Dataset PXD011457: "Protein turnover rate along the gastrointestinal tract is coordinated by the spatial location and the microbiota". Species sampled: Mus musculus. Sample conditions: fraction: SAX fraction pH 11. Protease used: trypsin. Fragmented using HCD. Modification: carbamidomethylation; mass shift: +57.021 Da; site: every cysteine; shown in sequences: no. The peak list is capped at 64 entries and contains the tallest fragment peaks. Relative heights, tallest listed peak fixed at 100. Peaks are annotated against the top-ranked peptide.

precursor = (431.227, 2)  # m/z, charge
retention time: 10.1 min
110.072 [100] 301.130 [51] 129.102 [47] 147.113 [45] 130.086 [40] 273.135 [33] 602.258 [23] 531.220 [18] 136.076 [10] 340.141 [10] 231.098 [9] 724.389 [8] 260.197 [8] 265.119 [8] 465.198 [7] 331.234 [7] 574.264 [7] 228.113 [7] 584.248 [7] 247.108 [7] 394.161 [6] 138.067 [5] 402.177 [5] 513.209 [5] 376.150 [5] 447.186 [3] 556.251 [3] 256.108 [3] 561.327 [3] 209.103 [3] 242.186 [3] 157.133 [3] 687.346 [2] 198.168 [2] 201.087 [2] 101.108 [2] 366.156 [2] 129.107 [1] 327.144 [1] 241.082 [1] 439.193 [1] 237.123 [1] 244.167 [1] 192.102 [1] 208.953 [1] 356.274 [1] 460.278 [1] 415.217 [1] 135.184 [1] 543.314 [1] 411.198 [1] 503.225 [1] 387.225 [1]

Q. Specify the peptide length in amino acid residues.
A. 7 amino acid residues.

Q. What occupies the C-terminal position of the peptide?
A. K (lysine).

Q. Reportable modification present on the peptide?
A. No modifications to list.

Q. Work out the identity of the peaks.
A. 147.113 [y1], 260.197 [y2], 331.234 [y3], 460.278 [y4], 561.327 [y5], 724.389 [y6], 301.130 [b2], 402.177 [b3], 531.220 [b4], 602.258 [b5], 129.102 [y1-H2O], 130.086 [y1-NH3], 242.186 [y2-H2O], 543.314 [y5-H2O], 513.209 [b4-H2O], 584.248 [b5-H2O], 273.135 [a2], 503.225 [a4], 574.264 [a5], 201.087 [int. EA], 231.098 [int. TE], 237.123 [int. YT-CO], 247.108 [int. YT-H2O], 265.119 [int. YT], 376.150 [int. YTE-H2O], 394.161 [int. YTE], 415.217 [int. TEAI], 465.198 [int. YTEA], 101.108 [Imm-K], 110.072 [Imm-H], 136.076 [Imm-Y]

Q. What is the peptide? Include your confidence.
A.
#1 HYTEAIK | near certain, 99%

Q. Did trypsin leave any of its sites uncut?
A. Zero.